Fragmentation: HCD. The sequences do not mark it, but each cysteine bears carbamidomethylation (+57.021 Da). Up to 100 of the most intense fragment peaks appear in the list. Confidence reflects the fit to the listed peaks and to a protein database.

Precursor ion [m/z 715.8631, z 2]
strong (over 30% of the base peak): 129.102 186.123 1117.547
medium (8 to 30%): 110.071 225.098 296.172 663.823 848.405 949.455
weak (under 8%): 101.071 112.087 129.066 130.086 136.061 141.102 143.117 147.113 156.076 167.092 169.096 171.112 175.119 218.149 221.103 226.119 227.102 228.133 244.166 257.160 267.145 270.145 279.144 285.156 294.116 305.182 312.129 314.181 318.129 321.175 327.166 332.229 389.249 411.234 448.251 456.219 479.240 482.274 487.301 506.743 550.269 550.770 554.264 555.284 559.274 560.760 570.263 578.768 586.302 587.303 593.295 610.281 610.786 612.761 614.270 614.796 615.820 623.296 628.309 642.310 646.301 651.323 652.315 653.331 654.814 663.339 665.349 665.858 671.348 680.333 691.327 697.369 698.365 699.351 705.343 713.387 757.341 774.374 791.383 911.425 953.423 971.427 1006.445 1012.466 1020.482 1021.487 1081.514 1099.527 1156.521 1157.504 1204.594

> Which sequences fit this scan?
GAGKPATGPTNSSSAK
Probability: 99%
Other candidates: n/a

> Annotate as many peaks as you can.
m/z 101.071: a2
m/z 129.066: b2
m/z 129.102: y1-H2O
m/z 130.086: y1-NH3
m/z 147.113: y1
m/z 218.149: y2
m/z 257.160: internal AGK
m/z 270.145: internal PAT
m/z 296.172: b4-H2O
m/z 305.182: y3
m/z 314.181: b4
m/z 327.166: internal PATG
m/z 411.234: b5
m/z 479.240: y5
m/z 482.274: b6
m/z 550.269: y12-H2O++
m/z 550.770: y12-NH3++
m/z 559.274: y12++
m/z 593.295: y6
m/z 791.383: y8
m/z 848.405: y9
m/z 949.455: y10
m/z 1020.482: y11
m/z 1021.487: b12-H2O
m/z 1099.527: y12-H2O
m/z 1117.547: y12